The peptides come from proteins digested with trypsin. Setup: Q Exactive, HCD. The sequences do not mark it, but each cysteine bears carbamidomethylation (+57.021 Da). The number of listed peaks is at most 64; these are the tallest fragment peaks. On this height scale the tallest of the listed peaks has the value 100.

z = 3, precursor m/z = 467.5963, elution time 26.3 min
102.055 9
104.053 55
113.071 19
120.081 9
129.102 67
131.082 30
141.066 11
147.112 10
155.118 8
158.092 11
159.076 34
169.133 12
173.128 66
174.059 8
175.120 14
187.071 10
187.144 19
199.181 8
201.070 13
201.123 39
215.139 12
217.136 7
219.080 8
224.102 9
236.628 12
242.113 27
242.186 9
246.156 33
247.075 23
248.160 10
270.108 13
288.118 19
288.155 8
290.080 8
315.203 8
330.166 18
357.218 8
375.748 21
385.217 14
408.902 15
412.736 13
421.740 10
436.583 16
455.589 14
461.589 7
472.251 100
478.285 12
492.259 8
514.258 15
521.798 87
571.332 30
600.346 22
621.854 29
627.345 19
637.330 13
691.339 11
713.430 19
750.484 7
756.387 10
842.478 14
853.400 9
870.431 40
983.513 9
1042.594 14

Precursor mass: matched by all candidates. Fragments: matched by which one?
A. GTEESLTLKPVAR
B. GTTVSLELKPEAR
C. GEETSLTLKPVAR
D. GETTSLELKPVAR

Answer: B

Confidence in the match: 0.99
Interpreted peaks: 102.055 = imm. E | 131.082 = a2 | 141.066 = b2-H2O | 158.092 = y1-NH3 | 159.076 = b2 | 173.128 = int TV-CO | 175.120 = y1 | 201.123 = int TV | 236.628 = y4++ | 242.113 = b3-H2O | 242.186 = int LK | 246.156 = y2 | 288.155 = int TVS | 330.166 = int SLE | 357.218 = y6++ | 412.736 = y7-H2O++ | 421.740 = y7++ | 461.589 = precursor-H2O+++ | 472.251 = y4 | 478.285 = y8++ | 521.798 = y9++ | 571.332 = y10++ | 600.346 = y5 | 621.854 = y11++ | 713.430 = y6 | 842.478 = y7 | 1042.594 = y9